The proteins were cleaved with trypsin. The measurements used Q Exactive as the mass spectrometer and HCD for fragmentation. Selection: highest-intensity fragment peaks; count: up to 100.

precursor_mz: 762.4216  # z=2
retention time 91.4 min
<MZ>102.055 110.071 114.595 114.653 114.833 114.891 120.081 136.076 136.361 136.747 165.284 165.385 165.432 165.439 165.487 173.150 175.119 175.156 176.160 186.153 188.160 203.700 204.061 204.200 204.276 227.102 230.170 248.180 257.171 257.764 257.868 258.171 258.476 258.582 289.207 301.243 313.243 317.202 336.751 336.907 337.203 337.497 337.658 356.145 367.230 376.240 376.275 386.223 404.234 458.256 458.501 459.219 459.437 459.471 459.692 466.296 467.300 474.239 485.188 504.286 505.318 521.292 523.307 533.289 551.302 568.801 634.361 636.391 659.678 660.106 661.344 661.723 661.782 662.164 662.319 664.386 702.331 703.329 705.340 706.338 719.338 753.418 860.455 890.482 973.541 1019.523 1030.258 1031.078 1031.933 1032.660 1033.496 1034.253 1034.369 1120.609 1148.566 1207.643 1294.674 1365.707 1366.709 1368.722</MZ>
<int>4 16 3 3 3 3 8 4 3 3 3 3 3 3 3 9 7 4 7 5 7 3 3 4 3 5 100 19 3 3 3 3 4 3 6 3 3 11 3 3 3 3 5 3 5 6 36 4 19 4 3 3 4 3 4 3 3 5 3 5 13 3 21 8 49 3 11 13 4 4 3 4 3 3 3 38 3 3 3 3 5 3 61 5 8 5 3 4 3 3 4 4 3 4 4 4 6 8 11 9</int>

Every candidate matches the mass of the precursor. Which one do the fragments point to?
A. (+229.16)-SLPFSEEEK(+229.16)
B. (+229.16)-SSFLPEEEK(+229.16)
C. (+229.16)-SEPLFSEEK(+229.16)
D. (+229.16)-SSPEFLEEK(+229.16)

(+229.16)-SSFLPEEEK(+229.16), option B. Matched fragment ions of the b and y series: 8 for A, 14 for B, 8 for C and 10 for D.

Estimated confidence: high
Fragment ions:
E immonium	102.06
F immonium	120.08
int. PE	227.10
cleaved tag	230.17
a1+	289.21
b1+	317.20
int. PEE	356.15
a2+	376.24
y1+	376.28
b2-H2O+	386.22
b2+	404.23
int. PEEE	485.19
y2+	505.32
a3+	523.31
b3-H2O+	533.29
b3+	551.30
y3+	634.36
a4+	636.39
b4+	664.39
p-H2O++	753.42
y5+	860.46
b6+	890.48
y6+	973.54
b7+	1019.52
y7+	1120.61
b8+	1148.57
y8+	1207.64